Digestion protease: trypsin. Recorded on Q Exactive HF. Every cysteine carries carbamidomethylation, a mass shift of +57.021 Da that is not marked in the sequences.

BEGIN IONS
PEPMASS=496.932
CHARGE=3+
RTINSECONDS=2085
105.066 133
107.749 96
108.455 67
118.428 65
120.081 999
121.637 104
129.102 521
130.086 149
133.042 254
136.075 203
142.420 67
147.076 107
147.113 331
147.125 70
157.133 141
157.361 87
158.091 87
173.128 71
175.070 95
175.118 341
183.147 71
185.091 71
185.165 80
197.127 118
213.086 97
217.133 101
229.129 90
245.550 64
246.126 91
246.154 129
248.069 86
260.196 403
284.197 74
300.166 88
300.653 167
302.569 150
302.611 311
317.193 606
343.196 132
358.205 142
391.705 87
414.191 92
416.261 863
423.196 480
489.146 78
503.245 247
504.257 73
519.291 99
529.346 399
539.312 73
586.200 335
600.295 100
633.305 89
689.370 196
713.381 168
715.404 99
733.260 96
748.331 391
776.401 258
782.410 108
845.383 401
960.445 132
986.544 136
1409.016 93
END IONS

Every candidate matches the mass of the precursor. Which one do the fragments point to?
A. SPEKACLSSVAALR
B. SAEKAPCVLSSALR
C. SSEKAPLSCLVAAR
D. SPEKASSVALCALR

C = SSEKAPLSCLVAAR. Matched b and y ions by option: 4 for A, 1 for B, 14 for C and 4 for D.

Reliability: 99%
Ion assignments: [(175.118, "y1+"), (246.154, "y2+"), (317.193, "y3+"), (416.261, "y4+"), (529.346, "y5+"), (689.370, "y6+"), (776.401, "y7+"), (986.544, "y9+"), (175.070, "b2+"), (503.245, "b5+"), (600.295, "b6+"), (300.653, "b6++"), (713.381, "b7+"), (960.445, "b9+"), (158.091, "y1-NH3+"), (229.129, "y2-NH3+"), (300.166, "y3-NH3+"), (414.191, "b4-H2O+"), (782.410, "b8-H2O+"), (391.705, "b8-H2O++"), (147.076, "a2+"), (284.197, "int. LVA"), (133.042, "imm. C(cam)")]